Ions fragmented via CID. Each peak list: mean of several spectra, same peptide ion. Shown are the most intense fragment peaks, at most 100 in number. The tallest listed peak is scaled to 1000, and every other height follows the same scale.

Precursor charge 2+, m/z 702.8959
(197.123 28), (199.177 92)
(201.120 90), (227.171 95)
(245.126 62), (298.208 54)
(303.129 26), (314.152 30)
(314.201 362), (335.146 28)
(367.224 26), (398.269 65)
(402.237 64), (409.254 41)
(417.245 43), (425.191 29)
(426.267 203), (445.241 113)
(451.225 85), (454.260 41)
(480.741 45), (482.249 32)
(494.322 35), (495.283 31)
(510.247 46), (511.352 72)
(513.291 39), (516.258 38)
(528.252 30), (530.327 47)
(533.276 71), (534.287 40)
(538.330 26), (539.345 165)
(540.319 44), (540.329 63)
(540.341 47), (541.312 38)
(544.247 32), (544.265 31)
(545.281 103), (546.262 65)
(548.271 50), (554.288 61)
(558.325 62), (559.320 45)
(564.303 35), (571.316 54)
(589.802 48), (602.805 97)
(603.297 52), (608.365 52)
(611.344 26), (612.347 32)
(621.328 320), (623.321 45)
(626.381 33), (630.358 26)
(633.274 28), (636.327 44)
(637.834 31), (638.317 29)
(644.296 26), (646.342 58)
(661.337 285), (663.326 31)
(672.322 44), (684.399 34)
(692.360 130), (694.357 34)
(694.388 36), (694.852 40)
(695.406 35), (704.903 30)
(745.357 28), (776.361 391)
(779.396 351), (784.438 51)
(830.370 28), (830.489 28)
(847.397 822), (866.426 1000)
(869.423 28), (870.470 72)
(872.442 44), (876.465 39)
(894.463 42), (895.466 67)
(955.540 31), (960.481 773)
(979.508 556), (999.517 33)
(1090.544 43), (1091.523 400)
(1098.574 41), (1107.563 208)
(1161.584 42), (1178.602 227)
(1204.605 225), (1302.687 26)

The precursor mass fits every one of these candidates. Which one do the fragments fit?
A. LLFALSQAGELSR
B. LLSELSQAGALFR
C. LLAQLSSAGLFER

LLAQLSSAGLFER (C). Matches (b and y ions) = 8 for A, 5 for B and 18 for C.

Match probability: 0.99
Fragment ions:
a_2+ 199.177
int. LS 201.120
b_2+ 227.171
b_3+ 298.208
int. SSAG 303.129
a_4+ 398.269
b_4+ 426.267
y_3+ 451.225
a_5+ 511.352
b_5+ 539.345
b_5+ isotope 540.341
y_10-H2O++ 545.281
y_10++ 554.288
y_4+ 564.303
y_11++ 589.802
b_6-H2O+ 608.365
y_5+ 621.328
b_6+ 626.381
y_12-NH3++ 637.834
y_12++ 646.342
y_6+ 692.360
precursor-NH3++ 694.388
b_7-H2O+ 695.406
y_7+ 779.396
b_8+ 784.438
y_8+ 866.426
y_9+ 979.508
y_10-NH3+ 1090.544
y_10+ 1107.563
y_11-NH3+ 1161.584
y_11+ 1178.602